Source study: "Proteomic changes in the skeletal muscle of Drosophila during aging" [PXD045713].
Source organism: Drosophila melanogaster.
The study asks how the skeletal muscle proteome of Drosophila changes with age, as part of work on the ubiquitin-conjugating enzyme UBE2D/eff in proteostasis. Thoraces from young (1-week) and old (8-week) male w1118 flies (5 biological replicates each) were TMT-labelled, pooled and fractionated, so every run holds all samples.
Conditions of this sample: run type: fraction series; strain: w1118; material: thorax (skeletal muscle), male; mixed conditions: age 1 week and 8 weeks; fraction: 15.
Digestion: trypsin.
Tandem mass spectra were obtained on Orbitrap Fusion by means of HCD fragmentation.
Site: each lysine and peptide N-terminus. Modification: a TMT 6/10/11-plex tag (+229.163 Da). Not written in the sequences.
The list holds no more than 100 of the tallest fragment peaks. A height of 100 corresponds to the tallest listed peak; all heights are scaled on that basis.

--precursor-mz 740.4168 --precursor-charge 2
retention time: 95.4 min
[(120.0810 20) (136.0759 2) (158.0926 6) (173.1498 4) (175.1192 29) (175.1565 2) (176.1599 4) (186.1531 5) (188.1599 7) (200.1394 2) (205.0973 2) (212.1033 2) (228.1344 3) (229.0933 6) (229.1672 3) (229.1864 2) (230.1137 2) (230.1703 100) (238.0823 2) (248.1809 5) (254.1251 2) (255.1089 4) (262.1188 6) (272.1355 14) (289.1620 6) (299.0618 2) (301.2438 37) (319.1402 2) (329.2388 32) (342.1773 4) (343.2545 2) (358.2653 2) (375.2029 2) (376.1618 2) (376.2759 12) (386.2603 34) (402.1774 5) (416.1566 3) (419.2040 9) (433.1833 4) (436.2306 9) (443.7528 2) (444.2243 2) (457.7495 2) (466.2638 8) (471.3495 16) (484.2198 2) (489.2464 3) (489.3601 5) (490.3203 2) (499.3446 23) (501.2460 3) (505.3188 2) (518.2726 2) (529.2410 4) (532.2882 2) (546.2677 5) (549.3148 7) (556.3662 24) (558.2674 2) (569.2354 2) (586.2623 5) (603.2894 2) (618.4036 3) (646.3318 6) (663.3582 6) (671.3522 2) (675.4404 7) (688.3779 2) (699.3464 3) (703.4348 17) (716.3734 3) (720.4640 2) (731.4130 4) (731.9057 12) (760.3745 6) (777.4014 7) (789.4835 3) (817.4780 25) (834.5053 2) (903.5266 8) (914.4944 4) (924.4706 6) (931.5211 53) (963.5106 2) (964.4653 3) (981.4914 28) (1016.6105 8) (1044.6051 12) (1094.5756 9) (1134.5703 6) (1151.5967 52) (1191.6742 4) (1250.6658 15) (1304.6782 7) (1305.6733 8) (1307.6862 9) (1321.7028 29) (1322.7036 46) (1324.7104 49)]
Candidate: VGIGFNNIFNR [0.99]
Modified residues: only the fixed ones | Chemical formula: C65[13C]4H107N18[15N]O17 | Monoisotopic mass: 1478.8197 Da | Precursor error: -0.4 ppm | Explained intensity: 70% | Bond coverage: 10 of 10 | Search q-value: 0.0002
Marked peaks: 120.0810 (imm. F), 158.0926 (y1-NH3), 175.1192 (y1), 200.1394 (int(NI-CO)), 205.0973 (int(GF)), 228.1344 (int(NI)), 229.0933 (int(NN)), 230.1703 (intact tag), 262.1188 (int(FN)), 272.1355 (y2-NH3), 289.1620 (y2), 301.2438 (a1), 319.1402 (int(GFN)), 329.2388 (b1), 342.1773 (int(NNI)), 358.2653 (a2), 375.2029 (int(NIF)), 376.1618 (int(FNN)), 386.2603 (b2), 419.2040 (y3-NH3), 433.1833 (int(GFNN)), 436.2306 (y3), 471.3495 (a3), 489.2464 (int(FNNI)), 499.3446 (b3), 532.2882 (y4-NH3), 549.3148 (y4), 556.3662 (b4), 646.3318 (y5-NH3), 663.3582 (y5), 675.4404 (a5), 703.4348 (b5), 731.4130 (prec-H2O 2+), 731.9057 (prec-NH3 2+), 760.3745 (y6-NH3), 777.4014 (y6), 789.4835 (a6), 817.4780 (b6), 903.5266 (a7), 914.4944 (b7-NH3), 924.4706 (y7), 931.5211 (b7), 964.4653 (y8-NH3), 981.4914 (y8), 1016.6105 (a8), 1044.6051 (b8), 1094.5756 (y9), 1134.5703 (y10-NH3), 1151.5967 (y10), 1191.6742 (b9)